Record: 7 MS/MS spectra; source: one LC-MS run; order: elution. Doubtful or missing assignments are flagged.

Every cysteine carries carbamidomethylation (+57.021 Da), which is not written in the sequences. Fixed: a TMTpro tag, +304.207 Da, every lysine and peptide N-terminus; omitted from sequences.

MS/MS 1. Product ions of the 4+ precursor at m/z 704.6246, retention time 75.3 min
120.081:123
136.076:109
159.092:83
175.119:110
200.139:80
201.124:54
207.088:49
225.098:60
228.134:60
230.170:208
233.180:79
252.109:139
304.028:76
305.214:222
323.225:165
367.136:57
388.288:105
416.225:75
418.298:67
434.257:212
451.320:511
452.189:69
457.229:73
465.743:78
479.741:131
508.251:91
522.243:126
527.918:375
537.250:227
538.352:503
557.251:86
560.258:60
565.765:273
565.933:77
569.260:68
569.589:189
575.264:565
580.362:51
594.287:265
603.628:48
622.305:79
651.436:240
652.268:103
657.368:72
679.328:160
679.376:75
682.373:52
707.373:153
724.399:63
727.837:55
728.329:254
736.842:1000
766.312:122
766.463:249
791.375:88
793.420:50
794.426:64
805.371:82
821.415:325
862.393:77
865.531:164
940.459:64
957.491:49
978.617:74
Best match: ECINHGDLNDHNILVDLSK via the M+1 peak
Confidence in the match: 99%
Formula: C108[13C]14H198N30[15N]4O39S; Explained intensity: 68%; Backbone bonds with an ion: 18 of 18; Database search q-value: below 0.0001; Observed mass: 2814.469 Da (M+1 peak)
Ions assigned:
ion	m/z
int. IN-CO	200.139
int. LS	201.124
int. IN	228.134
int. NH	252.109
intact tag	305.214
int. NDH	367.136
b1	434.257
y1	451.320
b5^2	479.741
b6^2	508.251
b11^3	537.250
y2	538.352
b7-NH3^2	557.251
b7^2	565.765
b12^3	575.264
b2	594.287
b8^2	622.305
y3	651.436
b9^2	679.328
a3	679.376
b3	707.373
b10-H2O^2	727.837
b10-NH3^2	728.329
b10^2	736.842
y4	766.463
a4	793.420
a4 isotope	794.426
b11^2	805.371
b4	821.415
b12^2	862.393
y5	865.531
b5-H2O	940.459
y6	978.617

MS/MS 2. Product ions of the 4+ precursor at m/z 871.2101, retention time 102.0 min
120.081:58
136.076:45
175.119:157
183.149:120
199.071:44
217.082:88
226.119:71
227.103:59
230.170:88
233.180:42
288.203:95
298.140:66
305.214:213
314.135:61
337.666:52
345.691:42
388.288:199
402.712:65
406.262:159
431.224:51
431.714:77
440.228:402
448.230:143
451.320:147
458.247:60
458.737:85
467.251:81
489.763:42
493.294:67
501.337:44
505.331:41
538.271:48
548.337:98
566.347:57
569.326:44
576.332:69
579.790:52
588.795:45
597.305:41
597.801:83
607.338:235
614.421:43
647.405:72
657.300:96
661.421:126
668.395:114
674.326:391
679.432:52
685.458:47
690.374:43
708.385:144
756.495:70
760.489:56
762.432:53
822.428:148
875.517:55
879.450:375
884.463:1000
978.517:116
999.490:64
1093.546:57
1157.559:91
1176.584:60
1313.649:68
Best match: TSNTNGVDTVLDKVDGVSADPIPESWR via the M+1 peak
Confidence in the match: 99%
Formula: C138[13C]14H244N36[15N]4O52; Explained intensity: 61%; Backbone bonds with an ion: 15 of 26; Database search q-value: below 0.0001; Protein: Long-chain fatty acid transport protein 2 (Slc27a2, P97524); Observed mass: 3480.811 Da (M+1 peak)
Ions assigned:
ion	m/z
y1	175.119
int. DT-H2O	199.071
int. DT	217.082
int. PE	227.103
intact tag	305.214
int. PES	314.135
y5^2	337.666
b1	406.262
y3	448.230
b2	493.294
int. DK	548.337
b3	607.338
int. DKV	647.405
y5-NH3	657.300
int. LDK	661.421
y5	674.326
b4-H2O	690.374
b4	708.385
int. VLDK	760.489
int. DKVD	762.432
b5	822.428
b6	879.450
y7	884.463
b7	978.517
y8	999.490
b8	1093.546
y10	1157.559
b9-H2O	1176.584
y12	1313.649

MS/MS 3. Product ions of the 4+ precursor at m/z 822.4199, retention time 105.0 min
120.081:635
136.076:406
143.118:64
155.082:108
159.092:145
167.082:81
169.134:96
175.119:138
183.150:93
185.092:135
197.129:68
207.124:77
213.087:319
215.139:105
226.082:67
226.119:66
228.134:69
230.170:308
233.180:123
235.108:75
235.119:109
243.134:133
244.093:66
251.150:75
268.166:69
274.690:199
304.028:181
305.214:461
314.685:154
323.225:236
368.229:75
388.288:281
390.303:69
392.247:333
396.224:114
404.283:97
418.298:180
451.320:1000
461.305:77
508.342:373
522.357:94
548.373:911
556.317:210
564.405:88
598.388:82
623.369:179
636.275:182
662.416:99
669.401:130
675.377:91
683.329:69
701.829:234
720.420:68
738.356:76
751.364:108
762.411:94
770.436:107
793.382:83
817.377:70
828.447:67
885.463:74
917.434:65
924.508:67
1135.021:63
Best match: SPWSM(ox)DENLMHISYEAGILENPK via the M+1 peak
Confidence in the match: 50%
Other contenders: SPWSMDENLM(ox)HISYEAGILENPK via the M+1 peak - 20%; anything else - 30%
These differ only in where the modification sits.
Observed mass: 3285.650 Da (M+1 peak)
Ions assigned (best match):
ion	m/z
imm(Y)	136.076
imm(W)	159.092
y2^2	274.690
intact tag	305.214
b1	392.247
y1	451.320
a2	461.305
y2	548.373
y3	662.416
b3	675.377
b4	762.411
b17^2	1135.021

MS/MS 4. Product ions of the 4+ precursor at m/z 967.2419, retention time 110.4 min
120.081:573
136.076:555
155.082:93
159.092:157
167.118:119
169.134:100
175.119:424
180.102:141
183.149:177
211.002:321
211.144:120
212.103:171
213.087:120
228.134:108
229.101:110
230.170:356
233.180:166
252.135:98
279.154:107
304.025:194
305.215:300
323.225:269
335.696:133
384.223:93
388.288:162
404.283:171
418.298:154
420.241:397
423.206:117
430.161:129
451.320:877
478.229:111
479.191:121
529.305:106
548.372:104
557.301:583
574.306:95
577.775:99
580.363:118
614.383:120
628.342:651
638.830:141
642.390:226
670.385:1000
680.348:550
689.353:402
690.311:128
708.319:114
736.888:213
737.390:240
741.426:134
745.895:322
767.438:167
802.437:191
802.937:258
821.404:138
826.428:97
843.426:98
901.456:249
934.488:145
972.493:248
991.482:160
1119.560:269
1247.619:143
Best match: DHLPPPGEETLILM(ox)CGPPPMIQFACLPNLER via the M+3 peak
Confidence in the match: 70%
Other contenders: DHLPPPGEETLILMCGPPPM(ox)IQFACLPNLER via the M+3 peak - 25%
These differ only in where the modification sits.
Protein: NADH-cytochrome b5 reductase 3 (Cyb5r3, P20070); Observed mass: 3864.938 Da (M+3 peak)
Ions assigned (best match):
ion	m/z
imm(F)	120.081
int. PG	155.082
y1	175.119
int. LP-CO	183.149
int. LP	211.144
int. PN	212.103
int. NL	228.134
int. PM	229.101
int. PPG	252.135
b2^2	279.154
intact tag	305.215
b3^2	335.696
b4^2	384.223
b1	420.241
int. PPPM	423.206
int. PPPGE	478.229
a2	529.305
b2	557.301
b8^2	574.306
y5	628.342
b9^2	638.830
a3	642.390
b3	670.385
b10-H2O^2	680.348
b10^2	689.353
b11-H2O^2	736.888
b11-H2O^2 isotope	737.390
y6	741.426
b11^2	745.895
b4	767.438
b12^2	802.437
b12^2 isotope	802.937
y14^2	843.426
y7	901.456
y8	972.493
y17-H2O^2	991.482
y9	1119.560
y10	1247.619

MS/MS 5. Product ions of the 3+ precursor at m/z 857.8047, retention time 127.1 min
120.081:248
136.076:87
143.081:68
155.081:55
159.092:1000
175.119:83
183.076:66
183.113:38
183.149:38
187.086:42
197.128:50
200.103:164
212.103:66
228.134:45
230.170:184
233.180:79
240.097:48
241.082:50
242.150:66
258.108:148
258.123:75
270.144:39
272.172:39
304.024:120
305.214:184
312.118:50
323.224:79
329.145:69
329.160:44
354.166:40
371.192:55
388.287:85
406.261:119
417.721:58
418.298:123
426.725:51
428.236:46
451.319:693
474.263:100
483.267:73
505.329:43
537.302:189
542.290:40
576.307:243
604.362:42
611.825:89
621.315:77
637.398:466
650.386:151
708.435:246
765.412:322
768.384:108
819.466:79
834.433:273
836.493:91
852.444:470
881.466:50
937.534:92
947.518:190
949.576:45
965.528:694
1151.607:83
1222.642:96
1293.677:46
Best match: TMLDSLWAAAQELQAWK via the M+1 peak
Confidence in the match: 99%
Formula: C105[13C]14H186N24[15N]4O32S; Explained intensity: 70%; Backbone bonds with an ion: 14 of 16; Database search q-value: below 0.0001; Protein: Triokinase/FMN cyclase (Tkfc, Q4KLZ6); Observed mass: 2570.392 Da (M+1 peak)
Ions assigned:
ion	m/z
int. AA	143.081
imm(W)	159.092
int. AQ	200.103
int. QE-H2O	240.097
int. LQ	242.150
int. QE	258.108
int. WA	258.123
intact tag	305.214
int. AQE	329.145
int. WAA	329.160
int. QEL	371.192
b1	406.261
y1	451.319
b2	537.302
y2	637.398
b3	650.386
y3	708.435
b4	765.412
y4-NH3	819.466
b5-H2O	834.433
y4	836.493
b5	852.444
a6	937.534
b6-H2O	947.518
y5	949.576
b6	965.528
b7	1151.607
b8	1222.642
b9	1293.677

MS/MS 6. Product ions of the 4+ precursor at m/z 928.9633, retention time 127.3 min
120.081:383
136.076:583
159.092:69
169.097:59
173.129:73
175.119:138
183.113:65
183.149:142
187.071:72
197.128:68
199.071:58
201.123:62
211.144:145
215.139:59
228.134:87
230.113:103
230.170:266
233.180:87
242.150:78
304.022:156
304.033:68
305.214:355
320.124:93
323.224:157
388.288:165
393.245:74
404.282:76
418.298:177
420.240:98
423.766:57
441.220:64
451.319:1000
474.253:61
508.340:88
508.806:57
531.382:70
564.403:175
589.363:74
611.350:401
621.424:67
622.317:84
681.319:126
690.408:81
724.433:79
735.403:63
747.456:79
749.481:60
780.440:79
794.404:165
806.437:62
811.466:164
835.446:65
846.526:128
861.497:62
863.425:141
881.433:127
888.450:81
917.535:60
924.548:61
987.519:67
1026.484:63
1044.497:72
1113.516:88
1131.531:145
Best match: DTCLSYSPLLQNMIDGFSDYYLSLCK via the M+1 peak
Confidence in the match: 90%
Formula: C153[13C]14H257N33[15N]4O51S3; Explained intensity: 57%; Backbone bonds with an ion: 11 of 25; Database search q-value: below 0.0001; Observed mass: 3711.824 Da (M+1 peak)
Ions assigned:
ion	m/z
imm(F)	120.081
imm(Y)	136.076
int. LS-CO	173.129
int. LS-H2O	183.113
int. PL-CO	183.149
int. LS	201.123
int. PL	211.144
int. LQ	242.150
intact tag	305.214
int. DGF	320.124
b1	420.240
y1	451.319
y2	611.350
b3	681.319
y3	724.433
b4	794.404
y4	811.466
b5-H2O	863.425
b5	881.433
y5	924.548
b6-H2O	1026.484
b6	1044.497
b7-H2O	1113.516
b7	1131.531

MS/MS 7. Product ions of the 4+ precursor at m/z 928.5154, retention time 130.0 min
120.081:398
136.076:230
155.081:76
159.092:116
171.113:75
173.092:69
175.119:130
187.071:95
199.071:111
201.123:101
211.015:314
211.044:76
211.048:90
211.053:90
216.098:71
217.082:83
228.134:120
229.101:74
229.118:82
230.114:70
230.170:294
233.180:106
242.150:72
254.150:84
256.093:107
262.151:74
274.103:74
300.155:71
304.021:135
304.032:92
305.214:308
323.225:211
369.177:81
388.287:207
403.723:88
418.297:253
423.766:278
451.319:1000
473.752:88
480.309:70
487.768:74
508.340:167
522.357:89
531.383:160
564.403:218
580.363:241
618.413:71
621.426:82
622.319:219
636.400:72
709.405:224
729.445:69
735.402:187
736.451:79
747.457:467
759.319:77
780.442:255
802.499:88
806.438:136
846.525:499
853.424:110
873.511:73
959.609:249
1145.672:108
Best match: LISEVIGESLGIPM(ox)SVLMGANIASEVAEEK
Confidence in the match: 45%
Other contenders: LISEVIGESLGIPMSVLM(ox)GANIASEVAEEK - 45%
These differ only in where the modification sits.
Protein: Glycerol-3-phosphate dehydrogenase [NAD(+)], cytoplasmic (Gpd1, O35077); Observed mass: 3710.032 Da
Ions assigned (best match):
ion	m/z
int. GES-H2O	256.093
int. GES	274.103
int. IGE	300.155
intact tag	305.214
b1	418.297
y1	451.319
b2	531.383
y2	580.363
b3	618.413
y3	709.405
b4-H2O	729.445
b4	747.457
y4	780.442
b5	846.525
b6	959.609
b8	1145.672

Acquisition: The biological source of the sample is Rattus norvegicus. Conditions of this sample: strain: Wistar (RjHan:WI), male; material: liver; fraction: 2. The protein sample was treated with trypsin for digestion. Data were collected with HCD fragmentation on Q Exactive HF.